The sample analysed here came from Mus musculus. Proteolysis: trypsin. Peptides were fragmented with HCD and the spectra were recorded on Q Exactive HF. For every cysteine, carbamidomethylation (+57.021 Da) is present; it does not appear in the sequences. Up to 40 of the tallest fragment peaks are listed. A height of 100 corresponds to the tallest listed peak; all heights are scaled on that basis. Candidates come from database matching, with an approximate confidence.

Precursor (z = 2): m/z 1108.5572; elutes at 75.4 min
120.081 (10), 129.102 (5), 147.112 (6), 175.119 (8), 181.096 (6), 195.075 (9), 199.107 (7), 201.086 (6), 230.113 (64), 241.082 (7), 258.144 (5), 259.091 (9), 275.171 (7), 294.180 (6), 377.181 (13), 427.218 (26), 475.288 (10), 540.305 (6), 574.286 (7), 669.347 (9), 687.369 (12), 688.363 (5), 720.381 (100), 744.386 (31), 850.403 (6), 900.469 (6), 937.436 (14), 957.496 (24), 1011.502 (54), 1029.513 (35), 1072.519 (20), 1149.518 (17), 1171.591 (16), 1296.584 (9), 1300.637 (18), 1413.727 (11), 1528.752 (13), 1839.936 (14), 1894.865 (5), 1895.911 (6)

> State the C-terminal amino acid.
K, that is, lysine.

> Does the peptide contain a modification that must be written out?
No modifications to list.

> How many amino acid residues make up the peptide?
It contains 21 residues.

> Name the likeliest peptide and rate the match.
TQFPTLDIEVDGGVGPDTVQK (prob. 0.99)

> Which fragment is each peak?
y1 147.112, y2 275.171, y4 475.288, y6 687.369, y7 744.386, y9 900.469, y10 957.496, y11 1072.519, y12 1171.591, y13 1300.637, y14 1413.727, y15 1528.752, y18 1839.936, b2 230.113, b3 377.181, b6 688.363, y1-H2O 129.102, y2-NH3 258.144, y6-H2O 669.347, int PT-H2O 181.096, int PT 199.107, int PTLD 427.218, int PTLDI 540.305, imm. F 120.081

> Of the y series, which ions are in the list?
y1, y2, y4, y6, y7, y9, y10, y11, y12, y13, y14, y15 and y18.

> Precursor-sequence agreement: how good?
The calculated m/z equals 1108.5577; accordingly, the error equals -0.4 ppm.

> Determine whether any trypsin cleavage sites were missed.
No, none.

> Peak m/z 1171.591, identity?
mz=1171.591; ion=y12; description=the last 12 residues (VDGGVGPDTVQK), charge 1+